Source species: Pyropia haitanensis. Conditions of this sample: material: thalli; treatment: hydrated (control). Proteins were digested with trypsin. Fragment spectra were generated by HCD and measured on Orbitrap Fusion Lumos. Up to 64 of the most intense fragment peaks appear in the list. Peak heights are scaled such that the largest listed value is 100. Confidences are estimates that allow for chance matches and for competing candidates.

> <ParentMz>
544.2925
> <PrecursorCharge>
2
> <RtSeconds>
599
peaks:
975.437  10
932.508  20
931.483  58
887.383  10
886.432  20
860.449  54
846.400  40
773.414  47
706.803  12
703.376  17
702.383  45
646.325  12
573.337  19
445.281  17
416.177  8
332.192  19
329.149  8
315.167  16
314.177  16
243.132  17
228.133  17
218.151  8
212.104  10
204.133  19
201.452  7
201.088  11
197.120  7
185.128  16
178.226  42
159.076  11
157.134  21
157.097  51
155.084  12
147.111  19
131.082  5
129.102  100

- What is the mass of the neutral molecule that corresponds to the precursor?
  Evaluating 2 × (m/z − 1.00728) gives 1086.570 Da.

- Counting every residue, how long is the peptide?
  Peptide length = 11 residues.

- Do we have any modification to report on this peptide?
  Negative.

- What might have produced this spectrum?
  GVASAEQIQGK
P(correct): 0.99

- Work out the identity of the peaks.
  147.111  y1
204.133  y2
332.192  y3
445.281  y4
573.337  y5
702.383  y6
773.414  y7
860.449  y8
931.483  y9
157.097  b2
228.133  b3
315.167  b4
129.102  a2
131.082  internal-AS-CO
159.076  internal-AS
201.088  internal-AE
416.177  internal-SAEQ

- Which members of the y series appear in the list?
  y1, y2, y3, y4, y5, y6, y7, y8 and y9.

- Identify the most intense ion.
  It is a2 at m/z 129.102: the first 2 residues (GV), charge 1+, minus CO.

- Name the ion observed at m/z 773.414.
  m/z 773.414 is labelled y7, which refers to the last 7 residues (AEQIQGK), charge 1+.